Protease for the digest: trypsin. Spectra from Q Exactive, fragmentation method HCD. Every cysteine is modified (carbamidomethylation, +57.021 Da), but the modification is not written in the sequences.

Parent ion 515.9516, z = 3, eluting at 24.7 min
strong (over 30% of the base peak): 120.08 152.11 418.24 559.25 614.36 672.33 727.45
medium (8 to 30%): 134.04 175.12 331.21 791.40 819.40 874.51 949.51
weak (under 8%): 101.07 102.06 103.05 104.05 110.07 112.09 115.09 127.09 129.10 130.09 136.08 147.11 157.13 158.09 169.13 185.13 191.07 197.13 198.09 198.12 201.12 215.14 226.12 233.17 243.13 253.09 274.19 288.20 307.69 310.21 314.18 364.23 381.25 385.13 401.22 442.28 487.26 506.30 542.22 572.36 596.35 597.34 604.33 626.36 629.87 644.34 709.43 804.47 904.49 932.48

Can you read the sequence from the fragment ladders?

With a charge of 3+, the precursor at m/z 515.9516 amounts to 1544.833 Da as a neutral molecule.

The y ions, taken from the C-terminus, build up from water plus a proton (19.018):
y1 175.12: +156.10 = R
y2 274.19: +99.07 = V
y3 331.21: +57.02 = G
y4 418.24: +87.03 = S
y? 614.36: +196.12 = possibly P + V
y? 727.45: +113.09 = L/I
y? 874.51: +147.06 = F
End of the y ladder to MH+: 671.33 = a gap of unknown composition

b ladder (N-terminus first), start = proton (1.007):
b? 559.25: +558.24 = a gap of unknown composition
b? 672.33: +113.08 = L/I
b? 819.40: +147.07 = F
b? 932.48: +113.08 = L/I

That gives <558.24>LFL<196.12>SGVR; these steps do not settle the rest. Mass does not tell L from I, so L stands for either.

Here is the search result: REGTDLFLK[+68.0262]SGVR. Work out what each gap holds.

REGTD weighs 558.240, for the gap of 558.24.
K[+68.0262] weighs 196.121, for the gap of 196.12.
Peptide mass: 1544.831 Da (calculated).

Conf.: near certain, 99%
Labelled peaks: 120.08 imm F, 559.25 b5, 418.24 y4, 614.36 y5, 672.33 b6, 727.45 y6, 819.40 b7, 175.12 y1, 791.40 a7, 331.21 y3, 874.51 y7, 904.49 a8, 932.48 b8, 102.06 imm E, 401.22 y4-NH3, 158.09 y1-NH3, 364.23 y6^2+, 310.21 int(LK[+68.0262]), 597.34 y5-NH3, 307.69 y5^2+, 112.09 imm R-NH3, 542.22 b5-NH3, 274.19 y2, 314.18 y3-NH3, 596.35 y5-H2O, 709.43 y6-H2O, 644.34 a6